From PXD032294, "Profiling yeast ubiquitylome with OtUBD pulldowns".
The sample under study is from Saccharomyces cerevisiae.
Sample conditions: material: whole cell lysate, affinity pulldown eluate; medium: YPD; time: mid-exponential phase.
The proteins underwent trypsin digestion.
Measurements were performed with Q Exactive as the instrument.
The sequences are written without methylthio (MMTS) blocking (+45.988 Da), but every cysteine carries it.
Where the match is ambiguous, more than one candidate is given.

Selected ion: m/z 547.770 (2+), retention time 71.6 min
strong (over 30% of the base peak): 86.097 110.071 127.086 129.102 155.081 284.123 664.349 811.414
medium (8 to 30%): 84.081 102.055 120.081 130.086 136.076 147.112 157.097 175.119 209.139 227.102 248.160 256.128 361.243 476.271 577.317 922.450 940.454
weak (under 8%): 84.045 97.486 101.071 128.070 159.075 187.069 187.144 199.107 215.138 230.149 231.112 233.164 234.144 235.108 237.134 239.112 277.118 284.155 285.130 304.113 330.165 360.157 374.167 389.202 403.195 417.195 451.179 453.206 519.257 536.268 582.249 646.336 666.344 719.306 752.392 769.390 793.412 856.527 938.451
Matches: {"GPEFSTDLTK": "99%"}
Formula: C48H75N11O18
Calculated monoisotopic mass: 1093.5292 Da
Bond coverage: 9 of 9
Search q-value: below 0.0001
Taxon: Saccharomyces cerevisiae
Labelled peaks: imm(E-18) = 84.045; imm(K-17) = 84.081; imm(L/I) = 86.097; imm(E) = 102.055; imm(F) = 120.081; a2 = 127.086; y1-18 = 129.102; y1-17 = 130.086; y1 = 147.112; b2 = 155.081; int. LT-28 = 187.144; int. PE-28 = 199.107; int. LT = 215.138; int. PE = 227.102; y2-18 = 230.149; int. FS = 235.108; y2 = 248.160; a3 = 256.128; int. EF = 277.118; b3 = 284.123; int. STD = 304.113; int. TDL = 330.165; y3 = 361.243; int. PEF = 374.167; int. STDL = 417.195; int. FSTD = 451.179; y4 = 476.271; y9(2+) = 519.257; y5 = 577.317; y6-18 = 646.336; y6 = 664.349; y7-18 = 793.412; y7 = 811.414; y8-18 = 922.450; y8 = 940.454